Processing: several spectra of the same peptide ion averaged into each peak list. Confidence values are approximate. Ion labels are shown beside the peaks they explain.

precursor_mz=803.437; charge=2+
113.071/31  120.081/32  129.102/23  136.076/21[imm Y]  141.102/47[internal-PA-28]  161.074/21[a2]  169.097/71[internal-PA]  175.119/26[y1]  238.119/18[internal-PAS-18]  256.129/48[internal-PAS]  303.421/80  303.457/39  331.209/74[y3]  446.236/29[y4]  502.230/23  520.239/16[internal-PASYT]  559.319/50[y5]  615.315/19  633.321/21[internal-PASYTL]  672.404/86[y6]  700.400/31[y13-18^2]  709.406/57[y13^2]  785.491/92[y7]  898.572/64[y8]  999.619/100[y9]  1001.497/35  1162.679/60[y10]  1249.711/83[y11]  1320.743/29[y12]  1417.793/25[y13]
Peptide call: GMPASYTLILIDGVR
Posterior probability: 99%
PTMs: none
Elemental formula: C72H120N18O21S
Matched intensity: 79%
Bond coverage: 12 of 14
Order not shown by the fragments: G1-M2, G13-V14

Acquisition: The sample comes from Escherichia coli. Dissociation method: HCD.